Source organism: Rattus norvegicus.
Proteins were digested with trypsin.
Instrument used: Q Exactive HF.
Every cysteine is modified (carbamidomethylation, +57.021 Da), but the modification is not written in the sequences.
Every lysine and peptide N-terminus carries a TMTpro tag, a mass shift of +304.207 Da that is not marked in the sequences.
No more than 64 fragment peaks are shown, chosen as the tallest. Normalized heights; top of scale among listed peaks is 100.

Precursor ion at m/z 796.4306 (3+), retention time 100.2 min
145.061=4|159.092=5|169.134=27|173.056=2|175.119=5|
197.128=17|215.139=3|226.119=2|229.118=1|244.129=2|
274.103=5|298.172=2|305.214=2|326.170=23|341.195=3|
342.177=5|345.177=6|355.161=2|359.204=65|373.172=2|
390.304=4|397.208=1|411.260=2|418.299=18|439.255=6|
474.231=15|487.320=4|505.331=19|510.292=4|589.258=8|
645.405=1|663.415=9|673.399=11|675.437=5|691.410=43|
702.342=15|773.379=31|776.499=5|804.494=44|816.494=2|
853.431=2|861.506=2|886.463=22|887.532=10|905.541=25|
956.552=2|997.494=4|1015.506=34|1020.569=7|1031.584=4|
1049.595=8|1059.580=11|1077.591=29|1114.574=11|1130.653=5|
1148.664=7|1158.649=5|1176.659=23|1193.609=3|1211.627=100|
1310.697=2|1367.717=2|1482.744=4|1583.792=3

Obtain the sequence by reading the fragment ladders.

The precursor sits at m/z 796.4306 with charge 3+, so the neutral mass is 2386.270 Da.

y-ion ladder, read starting at the C-terminus, from H2O plus a proton (19.018):
y1 175.119: +156.101 = R
y3 359.204: +184.085 = a mass that would fit P + S
y4 474.231: +115.027 = D
y5 589.258: +115.027 = D
y6 702.342: +113.084 = L/I
y7 773.379: +71.037 = A
y8 886.463: +113.084 = L/I
y9 1015.506: +129.043 = E
y10 1114.574: +99.068 = V
y11 1211.627: +97.053 = P
y12 1310.697: +99.070 = V
y13 1367.717: +57.020 = G
y14 1482.744: +115.027 = a gap consistent with D
y15 1583.792: +101.048 = T
From the last y ion to the intact peptide (MH+): 803.49 = a gap (residues unknown)

From a start of one proton (1.007), the b ions read from the N-terminal end:
b1 418.299: +417.292 = L/I with the terminal +304.21
b2 505.331: +87.032 = S
b3 691.410: +186.079 = W
b4 804.494: +113.084 = L/I
b5 905.541: +101.047 = T
b6 1020.569: +115.028 = a gap consistent with D
b7 1077.591: +57.022 = G
b8 1176.659: +99.068 = V

Together the steps give LSWLT[115.028]GVPVELALDD[184.085]R, with each open stretch written as its mass. Any L could be I.

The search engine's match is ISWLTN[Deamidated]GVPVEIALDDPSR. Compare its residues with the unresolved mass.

N[Deamidated] weighs 115.027, for the gap of 115.028.
PS weighs 184.085, for the gap of 184.085.
The whole peptide comes to 2386.270 Da, against 2386.270 measured.

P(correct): 0.99
Peak labels:
mz,ion
145.061,internal N[Deamidated]G-CO
159.092,immonium W
169.134,internal VP-CO
173.056,internal N[Deamidated]G
175.119,y1
197.128,internal VP
215.139,internal LT
229.118,internal VE
274.103,internal TN[Deamidated]G
305.214,tag ion
326.170,internal PVE
341.195,y3-H2O
342.177,y3-NH3
359.204,y3
373.172,internal TN[Deamidated]GV
390.304,a1
418.299,b1
439.255,internal PVEI
474.231,y4
487.320,b2-H2O
505.331,b2
510.292,internal PVEIA
589.258,y5
663.415,a3
673.399,b3-H2O
691.410,b3
702.342,y6
773.379,y7
776.499,a4
804.494,b4
886.463,y8
887.532,b5-H2O
905.541,b5
997.494,y9-H2O
1015.506,y9
1020.569,b6
1049.595,a7
1059.580,b7-H2O
1077.591,b7
1114.574,y10
1148.664,a8
1158.649,b8-H2O
1176.659,b8
1193.609,y11-H2O
1211.627,y11
1310.697,y12
1367.717,y13
1482.744,y14
1583.792,y15